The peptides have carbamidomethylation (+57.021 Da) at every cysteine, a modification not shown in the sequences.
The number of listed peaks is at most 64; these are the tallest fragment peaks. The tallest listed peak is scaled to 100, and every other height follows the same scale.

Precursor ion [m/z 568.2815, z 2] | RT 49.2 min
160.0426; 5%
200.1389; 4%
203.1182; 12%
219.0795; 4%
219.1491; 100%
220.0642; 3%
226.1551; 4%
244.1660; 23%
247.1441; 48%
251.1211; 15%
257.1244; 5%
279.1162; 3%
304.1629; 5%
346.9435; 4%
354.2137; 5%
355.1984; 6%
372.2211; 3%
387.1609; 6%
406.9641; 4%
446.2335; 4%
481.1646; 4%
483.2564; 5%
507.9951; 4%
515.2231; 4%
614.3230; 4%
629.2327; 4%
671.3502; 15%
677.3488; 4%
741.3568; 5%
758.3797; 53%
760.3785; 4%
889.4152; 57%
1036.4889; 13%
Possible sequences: {"VFMSGNQQPK": "99%"}
PTMs: none | Chemical formula: C49H78N14O15S | Theoretical neutral mass: 1134.5492 Da | Precursor error: -0.6 ppm | Share of listed intensity explained: 85% | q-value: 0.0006 | Neutral mass: 1134.548 Da
Peak annotations:
* 219.0795 = internal MS
* 219.1491 = a2
* 226.1551 = y2-H2O
* 244.1660 = y2
* 247.1441 = b2
* 251.1211 = internal FM-CO
* 257.1244 = internal QQ
* 279.1162 = internal FM
* 354.2137 = y3-H2O
* 355.1984 = y3-NH3
* 372.2211 = y3
* 387.1609 = internal SGNQ
* 483.2564 = y4-NH3
* 614.3230 = y5
* 671.3502 = y6
* 741.3568 = y7-NH3
* 758.3797 = y7
* 889.4152 = y8
* 1036.4889 = y9

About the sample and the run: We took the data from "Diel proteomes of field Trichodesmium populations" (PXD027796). Sample details: organism: Trichodesmium; material: colonies of mixed morphology; setting: open ocean surface, subtropical Atlantic; extract: SDS protein extract, tryptic digest. The peptides result from digestion with trypsin. MS instrument: Q Exactive HF.